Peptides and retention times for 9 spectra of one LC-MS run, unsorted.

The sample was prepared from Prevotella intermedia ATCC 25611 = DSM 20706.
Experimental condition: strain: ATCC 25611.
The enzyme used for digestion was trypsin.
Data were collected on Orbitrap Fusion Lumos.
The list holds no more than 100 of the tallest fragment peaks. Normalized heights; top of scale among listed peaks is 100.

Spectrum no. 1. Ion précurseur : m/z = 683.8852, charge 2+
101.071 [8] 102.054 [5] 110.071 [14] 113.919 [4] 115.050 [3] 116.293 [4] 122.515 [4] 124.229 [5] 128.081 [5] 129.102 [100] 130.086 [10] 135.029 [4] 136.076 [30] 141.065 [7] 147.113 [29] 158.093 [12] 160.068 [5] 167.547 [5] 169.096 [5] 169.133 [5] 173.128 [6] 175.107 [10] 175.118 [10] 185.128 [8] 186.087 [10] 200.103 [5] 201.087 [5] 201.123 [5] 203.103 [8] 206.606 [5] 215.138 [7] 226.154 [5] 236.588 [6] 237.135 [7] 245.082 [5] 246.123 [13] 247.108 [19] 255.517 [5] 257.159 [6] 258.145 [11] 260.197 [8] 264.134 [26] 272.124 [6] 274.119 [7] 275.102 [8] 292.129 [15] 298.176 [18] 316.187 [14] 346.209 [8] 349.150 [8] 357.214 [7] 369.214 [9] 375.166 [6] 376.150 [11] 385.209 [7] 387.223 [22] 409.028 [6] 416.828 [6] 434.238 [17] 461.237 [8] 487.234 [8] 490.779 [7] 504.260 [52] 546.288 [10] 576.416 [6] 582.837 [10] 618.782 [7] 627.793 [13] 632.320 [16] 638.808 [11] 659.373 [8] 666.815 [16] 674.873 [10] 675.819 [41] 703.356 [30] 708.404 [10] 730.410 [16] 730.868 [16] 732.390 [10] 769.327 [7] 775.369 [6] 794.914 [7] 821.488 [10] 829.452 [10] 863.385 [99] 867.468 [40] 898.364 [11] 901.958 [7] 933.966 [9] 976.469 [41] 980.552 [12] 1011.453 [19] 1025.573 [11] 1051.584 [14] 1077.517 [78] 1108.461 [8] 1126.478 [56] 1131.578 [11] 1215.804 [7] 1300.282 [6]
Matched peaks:
- 147.113: y1+ +K
- 346.209: y3+ +AQ
- 546.288: y5+ +AE
- 659.373: y6+ +I
- 730.410: y7+ +A
- 867.468: y8+ +H
- 434.238: y8++
- 980.552: y9+ +I
- 490.779: y9++
- 1051.584: y10+ +A
- 582.837: y11++ +L
- 203.103: b2+ +TT
- 316.187: b3+ +L
- 387.223: b4+ +A
- 708.404: b7+ +IHA
- 821.488: b8+ +I
- 129.102: y1-H2O+
- 130.086: y1-NH3+
- 257.159: y2-H2O+
- 258.145: y2-NH3+
- 298.176: b3-H2O+
- 369.214: b4-H2O+
- 175.107: a2+
- 272.124: int. AEA
- 385.209: int. AIAE
- 101.071: imm(Q)
- 102.054: imm(E)
- 110.071: imm(H)
Possible sequences:
1. TTLAIHAIAEAQK: 99%
Probably mixed in: QYTIC(cam)AQPMTR (2+, m/z 684.82): y1+ 175.118, b2+ 292.129, y4+ 504.260, y5+ 632.320, y6+ 703.356, y7+ 863.385, y8+ 976.469, y9+ 1077.517
Retention time: 31.4 min

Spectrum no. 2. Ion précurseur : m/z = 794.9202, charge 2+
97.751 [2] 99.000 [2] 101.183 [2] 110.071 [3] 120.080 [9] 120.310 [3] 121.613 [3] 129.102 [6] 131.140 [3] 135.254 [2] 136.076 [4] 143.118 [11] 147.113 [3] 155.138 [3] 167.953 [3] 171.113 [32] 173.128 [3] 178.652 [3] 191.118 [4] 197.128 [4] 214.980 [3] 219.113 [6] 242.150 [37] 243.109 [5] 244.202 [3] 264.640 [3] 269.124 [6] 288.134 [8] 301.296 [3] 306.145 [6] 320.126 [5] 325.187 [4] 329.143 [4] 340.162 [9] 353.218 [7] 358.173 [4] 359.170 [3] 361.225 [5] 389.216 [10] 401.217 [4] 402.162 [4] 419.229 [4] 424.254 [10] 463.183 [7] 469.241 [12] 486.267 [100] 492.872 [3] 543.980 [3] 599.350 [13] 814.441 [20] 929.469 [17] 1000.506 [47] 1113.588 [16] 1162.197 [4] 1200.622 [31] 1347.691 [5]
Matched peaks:
- 147.113: y1+ +K
- 486.267: y5+
- 599.350: y6+ +L
- 814.441: y8+ +SQ
- 929.469: y9+ +D
- 1000.506: y10+ +A
- 1113.588: y11+ +I
- 1347.691: y13+ +FS
- 171.113: b2+ +AV
- 242.150: b3+ +A
- 389.216: b4+ +F
- 1200.622: b12+
- 129.102: y1-H2O+
- 469.241: y5-NH3+
- 143.118: a2+
- 361.225: a4+
- 191.118: int. AF-CO
- 219.113: int. AF
- 243.109: int. GNA
- 269.124: int. PGN
- 288.134: int. AFS-H2O
- 306.145: int. AFS
- 340.162: int. PGNA
- 402.162: int. ADSQ
- 419.229: int. AFSI
- 120.080: imm(F)
Possible sequences:
1. AVAFSIADSQLPGNAK: 99%
Retention time: 41.2 min

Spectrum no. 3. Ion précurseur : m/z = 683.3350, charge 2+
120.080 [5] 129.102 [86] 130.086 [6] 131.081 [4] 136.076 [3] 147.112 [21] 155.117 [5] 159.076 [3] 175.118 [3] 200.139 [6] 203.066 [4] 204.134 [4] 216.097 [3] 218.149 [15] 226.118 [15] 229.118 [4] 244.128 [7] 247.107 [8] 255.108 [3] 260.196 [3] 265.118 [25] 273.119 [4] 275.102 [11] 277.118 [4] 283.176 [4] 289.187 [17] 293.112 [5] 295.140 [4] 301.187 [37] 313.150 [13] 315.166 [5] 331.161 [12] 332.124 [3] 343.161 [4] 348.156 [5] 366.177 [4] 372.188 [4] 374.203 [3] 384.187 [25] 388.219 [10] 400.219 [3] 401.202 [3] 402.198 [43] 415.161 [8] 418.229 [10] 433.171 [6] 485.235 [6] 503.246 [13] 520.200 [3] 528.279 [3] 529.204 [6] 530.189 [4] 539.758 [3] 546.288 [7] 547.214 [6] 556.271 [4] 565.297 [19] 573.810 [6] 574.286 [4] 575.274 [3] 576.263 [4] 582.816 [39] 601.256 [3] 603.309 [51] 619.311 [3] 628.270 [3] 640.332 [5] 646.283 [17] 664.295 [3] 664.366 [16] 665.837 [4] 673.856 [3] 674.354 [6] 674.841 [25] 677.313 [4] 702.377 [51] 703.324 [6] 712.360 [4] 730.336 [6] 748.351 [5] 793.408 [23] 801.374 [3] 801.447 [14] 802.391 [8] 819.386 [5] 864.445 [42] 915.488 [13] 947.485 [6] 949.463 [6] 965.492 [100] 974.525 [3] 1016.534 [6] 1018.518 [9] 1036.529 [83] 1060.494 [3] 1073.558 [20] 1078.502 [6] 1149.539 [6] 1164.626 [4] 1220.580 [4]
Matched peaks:
- 147.112: y1+ +K
- 204.134: y2+ +G
- 301.187: y3+ +P
- 388.219: y4+ +S
- 546.288: y6+ +GT
- 603.309: y7+ +G
- 702.377: y8+ +V
- 801.447: y9+ +V
- 915.488: y10+ +N
- 1016.534: y11+ +T
- 1073.558: y12+ +G
- 293.112: b2+ +EY
- 664.295: b6+
- 129.102: y1-H2O+
- 130.086: y1-NH3+
- 283.176: y3-H2O+
- 528.279: y6-H2O+
- 275.102: b2-H2O+
- 332.124: b3-H2O+
- 433.171: b4-H2O+
- 547.214: b5-H2O+
- 646.283: b6-H2O+
- 265.118: a2+
- 216.097: int. GGT
- 255.108: int. GTN-H2O
- 273.119: int. GTN
- 315.166: int. TNV
- 343.161: int. GTSP
- 372.188: int. GTNV
- 136.076: imm(Y)
Possible sequences:
1. EYGTNVVGGTSPGK: 99%
Probably mixed in: SDKATAEVFEAAK (2+, m/z 683.84): b2+ 203.066, y2+ 218.149, y3+ 289.187, b3+ 331.161, b4+ 402.198, y4+ 418.229, b5+ 503.246, y5+ 565.297, b6+ 574.286, y6+ 664.366, b7+ 703.324, y7+ 793.408, b8+ 802.391, y8+ 864.445, b9+ 949.463, y9+ 965.492, y10+ 1036.529, b10+ 1078.502, b11+ 1149.539, y11+ 1164.626, b12+ 1220.580
Retention time: 27.2 min

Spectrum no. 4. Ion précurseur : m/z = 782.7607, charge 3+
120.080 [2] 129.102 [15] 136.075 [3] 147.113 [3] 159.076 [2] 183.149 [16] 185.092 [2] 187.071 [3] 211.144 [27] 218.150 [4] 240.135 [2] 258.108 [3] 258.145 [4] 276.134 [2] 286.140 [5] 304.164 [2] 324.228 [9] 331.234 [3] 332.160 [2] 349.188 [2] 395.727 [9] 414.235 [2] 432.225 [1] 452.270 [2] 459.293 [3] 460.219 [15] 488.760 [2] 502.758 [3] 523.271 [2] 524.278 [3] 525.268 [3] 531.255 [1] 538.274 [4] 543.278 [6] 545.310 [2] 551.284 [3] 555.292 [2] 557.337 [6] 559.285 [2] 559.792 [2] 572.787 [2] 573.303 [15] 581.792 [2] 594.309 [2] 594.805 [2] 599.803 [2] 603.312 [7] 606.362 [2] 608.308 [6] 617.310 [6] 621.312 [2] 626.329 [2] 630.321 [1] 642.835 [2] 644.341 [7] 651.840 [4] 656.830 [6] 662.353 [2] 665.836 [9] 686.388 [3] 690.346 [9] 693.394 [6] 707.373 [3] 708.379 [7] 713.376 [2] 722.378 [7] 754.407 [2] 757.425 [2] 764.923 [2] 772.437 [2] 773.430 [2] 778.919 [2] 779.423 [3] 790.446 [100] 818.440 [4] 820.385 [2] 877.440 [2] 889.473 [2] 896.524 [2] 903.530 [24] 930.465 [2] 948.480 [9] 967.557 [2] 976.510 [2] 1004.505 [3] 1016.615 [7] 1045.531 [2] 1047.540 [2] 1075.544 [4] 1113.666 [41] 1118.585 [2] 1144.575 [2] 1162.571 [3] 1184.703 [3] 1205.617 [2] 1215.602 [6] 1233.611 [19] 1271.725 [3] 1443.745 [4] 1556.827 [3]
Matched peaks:
- 147.113: y1+ +K
- 218.150: y2+ +A
- 331.234: y3+ +I
- 459.293: y4+ +Q
- 606.362: y5+ +F
- 693.394: y6+ +S
- 790.446: y7+ +P
- 395.727: y7++
- 903.530: y8+ +I
- 452.270: y8++
- 1016.615: y9+ +I
- 1113.666: y10+ +P
- 557.337: y10++
- 1184.703: y11+ +A
- 1271.725: y12+ +S
- 764.923: y15++ +GEA
- 286.140: b3+ +DGI
- 414.235: b4+ +K
- 543.278: b5+ +E
- 690.346: b6+ +F
- 818.440: b7+ +K
- 1004.505: b9+ +GE
- 502.758: b9++
- 1075.544: b10+ +A
- 538.274: b10++
- 1162.571: b11+ +S
- 581.792: b11++
- 1233.611: b12+ +A
- 617.310: b12++
- 665.836: b13++ +P
- 1443.745: b14+ +I
- 722.378: b14++
- 1556.827: b15+ +I
- 778.919: b15++
- 129.102: y1-H2O+
- 772.437: y7-H2O+
- 525.268: b5-H2O+
- 572.787: b11-H2O++
- 1215.602: b12-H2O+
- 608.308: b12-H2O++
- 656.830: b13-H2O++
- 713.376: b14-H2O++
- 258.145: a3+
- 662.353: a6+
- 976.510: a9+
- 1205.617: a12+
- 159.076: int. AS
- 183.149: int. PI-CO
- 185.092: int. PS
- 187.071: int. GE
- 211.144: int. PI
- 258.108: int. GEA
- 276.134: int. FQ
- 324.228: int. PII
- 332.160: int. PSF
- 460.219: int. PSFQ
- 573.303: int. PSFQI
- 644.341: int. PSFQIA
- 120.080: imm(F)
- 779.423: b15++ M+1
Possible sequences:
1. DGIKEFKGEASAPIIPSFQIAK: 99%
Retention time: 43.3 min

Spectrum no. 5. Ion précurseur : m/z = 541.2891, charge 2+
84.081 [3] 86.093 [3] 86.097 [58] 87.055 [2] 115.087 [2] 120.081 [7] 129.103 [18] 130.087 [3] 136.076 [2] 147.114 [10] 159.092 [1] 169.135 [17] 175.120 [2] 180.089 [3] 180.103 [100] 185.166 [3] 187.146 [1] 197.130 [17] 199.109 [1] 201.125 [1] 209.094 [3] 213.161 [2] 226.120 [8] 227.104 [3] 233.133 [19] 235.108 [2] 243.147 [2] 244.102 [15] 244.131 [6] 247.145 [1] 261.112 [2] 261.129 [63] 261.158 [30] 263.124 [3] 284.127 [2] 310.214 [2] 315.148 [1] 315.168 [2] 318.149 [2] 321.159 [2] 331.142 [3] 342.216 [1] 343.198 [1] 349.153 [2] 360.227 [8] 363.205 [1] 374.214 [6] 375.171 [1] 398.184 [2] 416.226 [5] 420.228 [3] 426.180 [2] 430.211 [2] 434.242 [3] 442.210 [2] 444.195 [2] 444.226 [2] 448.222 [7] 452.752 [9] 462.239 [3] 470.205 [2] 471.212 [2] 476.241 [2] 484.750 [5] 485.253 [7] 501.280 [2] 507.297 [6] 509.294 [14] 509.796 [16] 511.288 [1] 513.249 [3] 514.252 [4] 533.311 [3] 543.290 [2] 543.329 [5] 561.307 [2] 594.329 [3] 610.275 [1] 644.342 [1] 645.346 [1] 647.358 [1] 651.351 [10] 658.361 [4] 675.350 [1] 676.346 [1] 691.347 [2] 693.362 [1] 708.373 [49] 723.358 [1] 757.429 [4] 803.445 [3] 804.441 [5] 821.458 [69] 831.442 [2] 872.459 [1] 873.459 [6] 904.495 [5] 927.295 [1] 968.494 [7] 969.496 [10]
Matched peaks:
- 147.114: y1+ +K
- 261.158: y2+ +N
- 360.227: y3+ +V
- 507.297: y4+ +F
- 594.329: y5+ +S
- 651.351: y6+ +G
- 708.373: y7+ +G
- 821.458: y8+ +L
- 968.494: y9+ +M(ox)
- 484.750: y9++
- 261.129: b2+ +IM(ox)
- 374.214: b3+ +L
- 129.103: y1-H2O+
- 130.087: y1-NH3+
- 243.147: y2-H2O+
- 244.131: y2-NH3+
- 342.216: y3-H2O+
- 343.198: y3-NH3+
- 691.347: y7-NH3+
- 803.445: y8-H2O+
- 904.495: y9-CH4SO+
- 452.752: y9-CH4SO++
- 476.241: y9-NH3++
- 197.130: b2-CH4SO+
- 310.214: b3-CH4SO+
- 511.288: b6-CH4SO+
- 658.361: b7-CH4SO+
- 757.429: b8-CH4SO+
- 233.133: a2+
- 509.294: parent-CH4SO++
- 235.108: int. SF
- 247.145: int. FV
- 315.168: int. LGGS
- 318.149: int. M(ox)LG
- 349.153: int. GGSF
- 375.171: int. M(ox)LGG
- 448.222: int. SFVN
- 84.081: imm(K-NH3)
- 86.097: imm(L/I)
- 87.055: imm(N)
- 120.081: imm(F)
- 509.796: parent-CH4SO++ M+1
Possible sequences:
1. IM(ox)LGGSFVNK: 99%
Retention time: 34.4 min

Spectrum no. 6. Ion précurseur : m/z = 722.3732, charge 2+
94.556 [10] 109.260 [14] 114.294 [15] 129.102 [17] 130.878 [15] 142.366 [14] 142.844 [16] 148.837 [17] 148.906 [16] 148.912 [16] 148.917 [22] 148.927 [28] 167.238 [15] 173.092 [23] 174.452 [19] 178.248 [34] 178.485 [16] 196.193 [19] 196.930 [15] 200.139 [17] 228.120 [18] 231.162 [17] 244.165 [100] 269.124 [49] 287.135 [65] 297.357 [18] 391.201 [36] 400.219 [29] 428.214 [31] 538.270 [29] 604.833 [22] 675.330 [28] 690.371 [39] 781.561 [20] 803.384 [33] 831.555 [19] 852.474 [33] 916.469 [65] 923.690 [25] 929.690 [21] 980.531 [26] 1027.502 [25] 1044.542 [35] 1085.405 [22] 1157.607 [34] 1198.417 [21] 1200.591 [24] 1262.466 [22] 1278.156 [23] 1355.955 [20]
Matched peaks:
- 244.165: y2+ +PK
- 391.201: y3+ +M(ox)
- 538.270: y4+ +F
- 675.330: y5+ +H
- 803.384: y6+ +Q
- 916.469: y7+ +L
- 1044.542: y8+ +Q
- 1157.607: y9+ +L
- 173.092: b2+ +AT
- 287.135: b3+ +N
- 400.219: b4+ +L
- 1200.591: b10+
- 129.102: y1-H2O+
- 852.474: y7-CH4SO+
- 980.531: y8-CH4SO+
- 1027.502: y8-NH3+
- 269.124: b3-H2O+
- 690.371: parent-CH4SO++
Possible sequences:
1. ATNLQLQHFM(ox)PK: 99%
Retention time: 29.0 min

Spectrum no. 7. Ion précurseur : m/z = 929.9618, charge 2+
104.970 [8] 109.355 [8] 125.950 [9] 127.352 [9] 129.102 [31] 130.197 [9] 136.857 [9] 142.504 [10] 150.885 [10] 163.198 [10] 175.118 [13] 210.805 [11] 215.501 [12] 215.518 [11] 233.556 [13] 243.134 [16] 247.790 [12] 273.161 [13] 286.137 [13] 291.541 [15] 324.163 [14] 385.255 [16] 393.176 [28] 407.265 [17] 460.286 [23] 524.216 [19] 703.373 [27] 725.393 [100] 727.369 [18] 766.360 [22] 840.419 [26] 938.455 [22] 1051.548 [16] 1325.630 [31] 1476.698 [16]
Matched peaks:
- 175.118: y1+ +R
- 385.255: y3+ +PL
- 725.393: y6+ +PNE
- 840.419: y7+ +D
- 1325.630: y11+
- 727.369: y12++ +K
- 243.134: b2+ +IE
Possible sequences:
1. IEYKEENIDPNEPLR: 99%
Retention time: 32.4 min

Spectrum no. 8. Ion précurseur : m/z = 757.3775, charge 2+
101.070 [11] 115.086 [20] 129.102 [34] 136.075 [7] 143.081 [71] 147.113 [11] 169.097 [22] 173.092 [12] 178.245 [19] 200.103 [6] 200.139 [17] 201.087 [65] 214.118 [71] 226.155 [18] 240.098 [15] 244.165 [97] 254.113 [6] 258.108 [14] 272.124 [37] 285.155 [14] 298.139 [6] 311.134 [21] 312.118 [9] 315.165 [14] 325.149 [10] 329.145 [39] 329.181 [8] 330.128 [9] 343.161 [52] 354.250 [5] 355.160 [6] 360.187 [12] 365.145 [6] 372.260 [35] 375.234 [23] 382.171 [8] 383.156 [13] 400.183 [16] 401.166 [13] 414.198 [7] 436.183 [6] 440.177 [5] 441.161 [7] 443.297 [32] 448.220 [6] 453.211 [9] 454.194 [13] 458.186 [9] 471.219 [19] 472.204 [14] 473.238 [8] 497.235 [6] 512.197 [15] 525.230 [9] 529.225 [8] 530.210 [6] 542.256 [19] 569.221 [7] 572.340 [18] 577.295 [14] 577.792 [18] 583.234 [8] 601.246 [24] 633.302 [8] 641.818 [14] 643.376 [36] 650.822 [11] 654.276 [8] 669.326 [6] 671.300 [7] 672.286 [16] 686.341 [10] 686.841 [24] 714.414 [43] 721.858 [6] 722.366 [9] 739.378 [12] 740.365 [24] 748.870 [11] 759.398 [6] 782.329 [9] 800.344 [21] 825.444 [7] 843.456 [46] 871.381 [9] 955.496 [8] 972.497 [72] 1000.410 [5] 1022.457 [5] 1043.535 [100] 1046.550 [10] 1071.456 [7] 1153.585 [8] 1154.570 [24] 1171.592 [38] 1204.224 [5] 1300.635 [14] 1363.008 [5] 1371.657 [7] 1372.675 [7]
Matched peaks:
- 147.113: y1+ +K
- 244.165: y2+ +P
- 372.260: y3+ +K
- 443.297: y4+ +A
- 572.340: y5+ +E
- 643.376: y6+ +A
- 714.414: y7+ +A
- 843.456: y8+ +E
- 972.497: y9+ +E
- 1043.535: y10+ +A
- 1171.592: y11+ +Q
- 1300.635: y12+ +E
- 650.822: y12++
- 686.341: y13++ +A
- 721.858: y14++ +A
- 143.081: b2+ +AA
- 214.118: b3+ +A
- 343.161: b4+ +E
- 471.219: b5+ +Q
- 542.256: b6+ +A
- 671.300: b7+ +E
- 800.344: b8+ +E
- 871.381: b9+ +A
- 1071.456: b11+ +AE
- 129.102: y1-H2O+
- 226.155: y2-H2O+
- 354.250: y3-H2O+
- 825.444: y8-H2O+
- 1153.585: y11-H2O+
- 1154.570: y11-NH3+
- 577.295: y11-H2O++
- 577.792: y11-NH3++
- 641.818: y12-H2O++
- 325.149: b4-H2O+
- 453.211: b5-H2O+
- 454.194: b5-NH3+
- 525.230: b6-NH3+
- 654.276: b7-NH3+
- 782.329: b8-H2O+
- 115.086: a2+
- 315.165: a4+
- 748.870: parent-NH3++
- 173.092: int. AE-CO
- 200.103: int. QA
- 200.139: int. AK
- 201.087: int. AE
- 240.098: int. EQ-H2O
- 254.113: int. AAE-H2O
- 258.108: int. EQ
- 272.124: int. AAE
- 311.134: int. AEQ-H2O
- 312.118: int. AEE-H2O
- 329.145: int. AEQ
- 329.181: int. EAK
- 330.128: int. AEE
- 400.183: int. AAEQ
- 401.166: int. AEEA
- 458.186: int. EQAE
- 101.070: imm(Q)
- 722.366: y14++ M+1
Possible sequences:
1. AAAEQAEEAAEAKPK: 99%
Retention time: 22.0 min

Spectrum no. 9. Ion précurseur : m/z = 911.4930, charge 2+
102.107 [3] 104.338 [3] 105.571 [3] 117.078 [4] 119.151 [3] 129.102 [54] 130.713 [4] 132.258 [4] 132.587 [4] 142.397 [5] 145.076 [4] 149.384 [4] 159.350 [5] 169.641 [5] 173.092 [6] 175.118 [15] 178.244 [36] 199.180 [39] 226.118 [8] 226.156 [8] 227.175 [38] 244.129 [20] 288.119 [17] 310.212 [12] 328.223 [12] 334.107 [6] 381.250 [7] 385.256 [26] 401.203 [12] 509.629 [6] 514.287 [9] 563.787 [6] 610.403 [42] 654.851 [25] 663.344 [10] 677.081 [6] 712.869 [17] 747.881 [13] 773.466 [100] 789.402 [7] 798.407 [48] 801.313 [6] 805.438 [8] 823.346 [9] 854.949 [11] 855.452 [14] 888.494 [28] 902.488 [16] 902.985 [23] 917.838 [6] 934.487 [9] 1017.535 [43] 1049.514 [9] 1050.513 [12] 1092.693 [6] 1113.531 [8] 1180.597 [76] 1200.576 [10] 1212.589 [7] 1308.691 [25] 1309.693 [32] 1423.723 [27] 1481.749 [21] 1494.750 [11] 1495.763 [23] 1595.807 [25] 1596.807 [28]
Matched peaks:
- 175.118: y1+ +R
- 385.256: y3+ +PL
- 610.403: y5+ +PK
- 773.466: y6+ +Y
- 888.494: y7+ +D
- 1017.535: y8+ +E
- 1180.597: y9+ +Y
- 1308.691: y10+ +K
- 654.851: y10++
- 1423.723: y11+ +D
- 1494.750: y12+ +A
- 747.881: y12++
- 1595.807: y13+ +T
- 798.407: y13++
- 854.949: y14++ +L
- 227.175: b2+ +IL
- 328.223: b3+ +T
- 514.287: b5+ +AD
- 805.438: b7+ +KY
- 934.487: b8+ +E
- 1049.514: b9+ +D
- 789.402: y13-H2O++
- 310.212: b3-H2O+
- 381.250: b4-H2O+
- 199.180: a2+
- 902.488: parent-H2O++
- 902.985: parent-NH3++
- 173.092: int. TA
- 226.156: int. PK
- 244.129: int. DK
- 288.119: int. TAD
- 401.203: int. LTAD
- 855.452: y14++ M+1
- 1309.693: y10+ M+1
- 1596.807: y13+ M+1
Possible sequences:
1. ILTADKYEDYPKPLR: 99%
Retention time: 31.1 min